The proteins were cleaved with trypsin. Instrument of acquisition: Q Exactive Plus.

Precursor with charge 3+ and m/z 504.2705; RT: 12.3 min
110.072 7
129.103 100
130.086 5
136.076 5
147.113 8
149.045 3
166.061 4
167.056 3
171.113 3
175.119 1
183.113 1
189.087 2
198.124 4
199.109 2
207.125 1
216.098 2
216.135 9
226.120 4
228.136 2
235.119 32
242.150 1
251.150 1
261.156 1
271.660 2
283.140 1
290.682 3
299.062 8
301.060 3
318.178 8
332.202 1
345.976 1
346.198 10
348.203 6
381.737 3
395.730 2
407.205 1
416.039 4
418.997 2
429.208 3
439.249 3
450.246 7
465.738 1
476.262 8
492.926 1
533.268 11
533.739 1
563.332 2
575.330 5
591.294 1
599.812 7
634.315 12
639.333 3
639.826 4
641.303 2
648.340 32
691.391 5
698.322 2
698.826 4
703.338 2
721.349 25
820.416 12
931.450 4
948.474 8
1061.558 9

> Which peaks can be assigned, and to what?
110.072 imm H
129.103 y1-H2O
130.086 y1-NH3
147.113 y1
189.087 int(ST)
198.124 b2-H2O
199.109 b2-NH3
207.125 int(PH-CO)
216.098 int(SQ)
216.135 b2
228.136 int(QV)
235.119 int(PH)
242.150 int(IQ)
251.150 int(HI)
261.156 y2
318.178 y3
346.198 b6²⁺
348.203 int(PHI)
395.730 b7²⁺
429.208 y4-NH3
439.249 b8²⁺
450.246 b4
465.738 y9-H2O²⁺
476.262 int(PHIQ)
533.268 y5
563.332 b5
575.330 int(PHIQV)
591.294 y11-NH3²⁺
599.812 y11²⁺
634.315 y6
639.333 y12-H2O²⁺
639.826 y12-NH3²⁺
648.340 y12²⁺
691.391 b6
703.338 y7-H2O
721.349 y7
820.416 y8
931.450 y9-NH3
948.474 y9
1061.558 y10

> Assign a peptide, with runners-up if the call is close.
1. SKPHIQVSTSQGNK (near certain)

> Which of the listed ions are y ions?
y1, y2, y3, y5, y6, y7, y8, y9, y10, y11 and y12.